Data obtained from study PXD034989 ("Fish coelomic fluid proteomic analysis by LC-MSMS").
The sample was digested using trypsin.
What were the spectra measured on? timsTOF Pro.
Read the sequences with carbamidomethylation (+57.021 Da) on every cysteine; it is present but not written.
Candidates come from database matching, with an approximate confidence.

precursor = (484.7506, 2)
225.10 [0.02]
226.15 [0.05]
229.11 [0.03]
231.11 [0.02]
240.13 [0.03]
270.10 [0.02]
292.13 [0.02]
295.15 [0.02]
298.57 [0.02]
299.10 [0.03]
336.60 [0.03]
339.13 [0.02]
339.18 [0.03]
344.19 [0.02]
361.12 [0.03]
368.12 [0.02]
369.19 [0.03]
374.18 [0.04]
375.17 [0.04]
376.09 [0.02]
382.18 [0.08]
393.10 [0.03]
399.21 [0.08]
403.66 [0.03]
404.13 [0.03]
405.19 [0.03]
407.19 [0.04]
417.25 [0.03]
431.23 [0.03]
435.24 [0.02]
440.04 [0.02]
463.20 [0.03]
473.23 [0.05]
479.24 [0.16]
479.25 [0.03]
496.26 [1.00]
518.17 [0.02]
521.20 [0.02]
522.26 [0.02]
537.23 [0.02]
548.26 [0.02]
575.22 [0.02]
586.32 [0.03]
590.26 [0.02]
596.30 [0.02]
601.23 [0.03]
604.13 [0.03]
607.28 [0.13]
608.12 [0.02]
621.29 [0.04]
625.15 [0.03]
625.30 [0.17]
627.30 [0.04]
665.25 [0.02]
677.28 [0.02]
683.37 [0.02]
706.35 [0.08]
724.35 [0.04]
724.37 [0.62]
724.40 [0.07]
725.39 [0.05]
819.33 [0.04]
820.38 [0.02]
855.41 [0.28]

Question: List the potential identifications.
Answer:
* LMVEPSHR	confident

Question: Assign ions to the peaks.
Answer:
399.21 y3
496.26 y4
625.30 y5
724.37 y6
855.41 y7
295.15 y2-NH3
382.18 y3-NH3
479.24 y4-NH3
225.10 SH internal